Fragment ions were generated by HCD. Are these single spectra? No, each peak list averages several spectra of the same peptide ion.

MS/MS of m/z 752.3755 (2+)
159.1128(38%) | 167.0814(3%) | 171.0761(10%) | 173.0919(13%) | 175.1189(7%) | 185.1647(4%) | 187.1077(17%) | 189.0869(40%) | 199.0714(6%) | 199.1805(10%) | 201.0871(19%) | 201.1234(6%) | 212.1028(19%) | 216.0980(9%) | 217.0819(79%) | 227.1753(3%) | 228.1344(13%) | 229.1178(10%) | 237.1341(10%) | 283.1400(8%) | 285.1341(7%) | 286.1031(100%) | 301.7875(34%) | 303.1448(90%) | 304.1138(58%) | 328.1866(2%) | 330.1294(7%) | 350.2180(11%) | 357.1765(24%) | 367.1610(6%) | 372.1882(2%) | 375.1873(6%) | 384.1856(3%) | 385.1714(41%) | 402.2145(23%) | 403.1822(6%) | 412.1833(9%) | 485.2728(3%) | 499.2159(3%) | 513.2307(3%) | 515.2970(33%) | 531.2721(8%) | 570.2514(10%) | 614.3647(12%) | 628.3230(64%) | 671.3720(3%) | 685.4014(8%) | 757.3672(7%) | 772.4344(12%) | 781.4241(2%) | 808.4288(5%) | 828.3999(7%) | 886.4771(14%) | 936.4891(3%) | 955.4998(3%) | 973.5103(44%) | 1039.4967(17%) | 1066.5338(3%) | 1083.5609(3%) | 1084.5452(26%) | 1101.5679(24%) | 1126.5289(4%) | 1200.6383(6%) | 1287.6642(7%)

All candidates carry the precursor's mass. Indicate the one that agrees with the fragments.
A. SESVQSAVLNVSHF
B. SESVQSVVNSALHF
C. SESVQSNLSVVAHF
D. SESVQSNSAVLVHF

Option D, SESVQSNSAVLVHF. Matched fragment ions of the b and y series: 9 for A, 9 for B, 10 for C and 14 for D.

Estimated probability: 0.99
Ions assigned:
b3-H2O	286.1031
y2	303.1448
b2	217.0819
b3	304.1138
y9	973.5103
b4-H2O	385.1714
a2	189.0869
internal-SV-CO	159.1128
y4	515.2970
y10	1101.5679
y3	402.2145
internal-SV	187.1077
y8	886.4771
internal-VQ	228.1344
y5	614.3647
y7	772.4344
internal-LVH	350.2180
internal-VH	237.1341
internal-QS	216.0980
y6	685.4014
y2-H2O	285.1341
y12	1287.6642
a4	375.1873
b2-H2O	199.0714
b4	403.1822
y11	1200.6383
y9-H2O	955.4998
b5-H2O	513.2307
y10-H2O	1083.5609
internal-NSAV	372.1882